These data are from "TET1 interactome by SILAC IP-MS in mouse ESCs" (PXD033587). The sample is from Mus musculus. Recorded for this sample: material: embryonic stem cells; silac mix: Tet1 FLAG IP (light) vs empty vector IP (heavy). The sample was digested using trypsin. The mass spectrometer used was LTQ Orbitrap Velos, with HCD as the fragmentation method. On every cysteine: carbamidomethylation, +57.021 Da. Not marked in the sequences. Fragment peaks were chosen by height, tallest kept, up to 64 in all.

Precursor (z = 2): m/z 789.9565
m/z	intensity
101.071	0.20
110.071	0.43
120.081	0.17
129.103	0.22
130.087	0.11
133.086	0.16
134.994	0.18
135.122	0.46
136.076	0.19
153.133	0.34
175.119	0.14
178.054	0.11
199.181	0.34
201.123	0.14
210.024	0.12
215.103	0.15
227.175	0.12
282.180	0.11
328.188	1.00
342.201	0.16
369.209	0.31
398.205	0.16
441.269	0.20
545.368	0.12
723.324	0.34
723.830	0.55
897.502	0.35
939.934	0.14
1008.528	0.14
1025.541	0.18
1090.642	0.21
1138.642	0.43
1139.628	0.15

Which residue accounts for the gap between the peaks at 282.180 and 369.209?
A residue mass of 87.032, that of serine (S), matches the observed gap of 87.029.

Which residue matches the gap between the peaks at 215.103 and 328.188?
The distance between the peaks is 113.085, which fits the residue mass of leucine or isoleucine (L/I), 113.084.

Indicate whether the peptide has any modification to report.
Yes. Modification list: a heavy SILAC label on K14.

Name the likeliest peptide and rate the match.
VDLILQNTTVISEK(+6) (very strong)

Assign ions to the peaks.
101.071  immonium Q
135.122  y1-H2O
153.133  y1
215.103  b2
282.180  y2
328.188  b3
342.201  int(DLI)
369.209  y3
441.269  b4
897.502  b8
1008.528  y9-NH3
1025.541  y9
1138.642  y10

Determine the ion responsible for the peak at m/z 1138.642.
m/z 1138.642 is assigned as y10, that is, the last 10 residues (LQNTTVISEK), charge 1+.

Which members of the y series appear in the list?
y1, y2, y3, y9 and y10.